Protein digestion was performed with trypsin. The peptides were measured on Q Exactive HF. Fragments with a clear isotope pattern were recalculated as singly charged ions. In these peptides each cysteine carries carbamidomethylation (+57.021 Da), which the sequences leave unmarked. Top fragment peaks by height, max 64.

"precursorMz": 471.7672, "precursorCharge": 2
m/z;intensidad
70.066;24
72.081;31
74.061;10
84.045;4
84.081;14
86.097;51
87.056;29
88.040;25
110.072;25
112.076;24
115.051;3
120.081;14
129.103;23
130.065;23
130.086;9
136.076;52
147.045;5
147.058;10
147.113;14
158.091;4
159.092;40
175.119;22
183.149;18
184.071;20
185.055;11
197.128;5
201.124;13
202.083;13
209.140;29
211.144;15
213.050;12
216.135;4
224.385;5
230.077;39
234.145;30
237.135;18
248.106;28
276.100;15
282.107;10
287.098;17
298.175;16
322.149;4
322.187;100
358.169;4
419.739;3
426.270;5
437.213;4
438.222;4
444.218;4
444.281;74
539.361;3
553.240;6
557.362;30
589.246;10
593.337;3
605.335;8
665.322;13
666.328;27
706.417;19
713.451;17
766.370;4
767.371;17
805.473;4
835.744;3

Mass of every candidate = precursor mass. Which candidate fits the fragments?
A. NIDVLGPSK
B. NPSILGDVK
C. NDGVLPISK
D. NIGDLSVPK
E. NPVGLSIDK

It's C: NDGVLPISK. Matching the b and y ions to the spectrum gives 2 for A, 1 for B, 7 for C, 1 for D and 1 for E.

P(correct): 99%
Assigned peaks: y(1) at 147.113, y(2) at 234.145, y(4) at 444.281, y(5) at 557.362, y(7) at 713.451, b(2) at 230.077, b(3) at 287.098, y(1)-H2O at 129.103, y(1)-NH3 at 130.086, y(2)-H2O at 216.135, y(4)-H2O at 426.270, y(5)-H2O at 539.361, b(2)-NH3 at 213.050, a(1) at 87.056, a(2) at 202.083, int(PIS) at 298.175, immonium P at 70.066, immonium V at 72.081, immonium K-NH3 at 84.081, immonium L/I at 86.097, immonium D at 88.040